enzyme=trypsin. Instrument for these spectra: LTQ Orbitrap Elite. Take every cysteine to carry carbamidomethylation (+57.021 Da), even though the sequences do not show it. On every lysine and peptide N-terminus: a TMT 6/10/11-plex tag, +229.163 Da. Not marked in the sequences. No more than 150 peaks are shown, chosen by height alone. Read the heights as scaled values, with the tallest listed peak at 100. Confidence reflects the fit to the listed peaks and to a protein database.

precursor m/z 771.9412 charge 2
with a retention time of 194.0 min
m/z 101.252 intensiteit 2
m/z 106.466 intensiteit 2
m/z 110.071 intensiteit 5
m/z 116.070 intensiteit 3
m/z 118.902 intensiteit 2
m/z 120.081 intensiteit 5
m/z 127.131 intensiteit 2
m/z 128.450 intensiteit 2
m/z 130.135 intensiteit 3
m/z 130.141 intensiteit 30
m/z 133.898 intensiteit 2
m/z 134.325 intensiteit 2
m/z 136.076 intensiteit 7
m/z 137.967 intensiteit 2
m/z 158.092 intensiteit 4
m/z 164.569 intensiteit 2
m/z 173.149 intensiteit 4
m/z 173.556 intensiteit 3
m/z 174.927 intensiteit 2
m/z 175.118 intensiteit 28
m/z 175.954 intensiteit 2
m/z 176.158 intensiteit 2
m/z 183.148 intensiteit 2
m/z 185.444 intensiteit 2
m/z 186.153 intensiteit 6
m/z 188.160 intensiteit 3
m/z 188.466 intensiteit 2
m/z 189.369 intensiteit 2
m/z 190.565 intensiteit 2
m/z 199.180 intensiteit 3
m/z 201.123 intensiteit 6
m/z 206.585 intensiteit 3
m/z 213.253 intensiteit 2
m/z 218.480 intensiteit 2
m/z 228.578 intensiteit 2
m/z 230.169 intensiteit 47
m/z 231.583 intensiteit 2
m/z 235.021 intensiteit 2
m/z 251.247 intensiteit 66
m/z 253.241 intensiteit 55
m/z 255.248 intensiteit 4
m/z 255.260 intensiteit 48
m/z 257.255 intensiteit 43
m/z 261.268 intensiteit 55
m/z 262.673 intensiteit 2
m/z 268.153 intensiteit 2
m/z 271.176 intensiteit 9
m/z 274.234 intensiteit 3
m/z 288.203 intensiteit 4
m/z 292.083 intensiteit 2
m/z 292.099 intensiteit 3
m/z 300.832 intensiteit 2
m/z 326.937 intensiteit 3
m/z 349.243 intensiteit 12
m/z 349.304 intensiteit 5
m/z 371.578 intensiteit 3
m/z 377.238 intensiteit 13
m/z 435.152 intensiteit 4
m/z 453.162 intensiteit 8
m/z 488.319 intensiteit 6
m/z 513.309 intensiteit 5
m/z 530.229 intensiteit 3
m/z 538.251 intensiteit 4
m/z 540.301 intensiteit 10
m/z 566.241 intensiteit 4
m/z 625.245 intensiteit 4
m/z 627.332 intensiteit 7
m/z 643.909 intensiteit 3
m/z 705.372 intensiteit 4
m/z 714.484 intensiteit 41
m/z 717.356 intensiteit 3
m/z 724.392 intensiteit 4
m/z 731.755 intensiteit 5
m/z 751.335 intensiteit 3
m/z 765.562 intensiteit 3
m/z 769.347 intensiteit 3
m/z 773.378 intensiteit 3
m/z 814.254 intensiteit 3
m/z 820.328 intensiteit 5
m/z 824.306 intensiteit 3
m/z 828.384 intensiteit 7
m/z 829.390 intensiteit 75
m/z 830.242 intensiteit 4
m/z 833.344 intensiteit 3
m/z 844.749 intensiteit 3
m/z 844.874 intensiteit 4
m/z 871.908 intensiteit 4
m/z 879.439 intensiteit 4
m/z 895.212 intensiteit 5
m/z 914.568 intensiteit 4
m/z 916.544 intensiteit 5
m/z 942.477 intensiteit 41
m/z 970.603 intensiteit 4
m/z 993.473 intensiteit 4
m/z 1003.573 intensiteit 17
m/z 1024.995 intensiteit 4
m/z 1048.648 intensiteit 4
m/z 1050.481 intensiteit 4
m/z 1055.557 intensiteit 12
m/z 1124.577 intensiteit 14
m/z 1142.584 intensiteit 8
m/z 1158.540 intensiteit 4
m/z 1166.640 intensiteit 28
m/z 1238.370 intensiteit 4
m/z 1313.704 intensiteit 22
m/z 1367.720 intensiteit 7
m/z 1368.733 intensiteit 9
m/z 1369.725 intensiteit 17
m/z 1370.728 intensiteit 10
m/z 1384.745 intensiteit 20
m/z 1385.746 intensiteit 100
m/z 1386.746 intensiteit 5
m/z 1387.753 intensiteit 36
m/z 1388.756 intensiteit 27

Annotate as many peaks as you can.
immonium F at 120.081, reporter ion at 127.131, reporter ion at 130.135, reporter ion at 130.141, immonium Y at 136.076, y1-NH3 at 158.092, y1 at 175.118, intact tag at 230.169, y2-NH3 at 271.176, y2 at 288.203, a1 at 349.243, b1 at 377.238, YSSD internal at 453.162, y4 at 488.319, b2 at 540.301, b3 at 627.332, y6 at 714.484, b5 at 829.390, y8 at 916.544, b6 at 942.477, y9 at 1003.573, b7 at 1055.557, b8-H2O at 1124.577, b8 at 1142.584, y10 at 1166.640

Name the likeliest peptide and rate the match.
FYSSDIISLLR
Estimated confidence: 99%

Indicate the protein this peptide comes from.
Protein kinase domain-containing protein (MGAL_10B084948, A0A8B6G2L4), residues 96 to 106.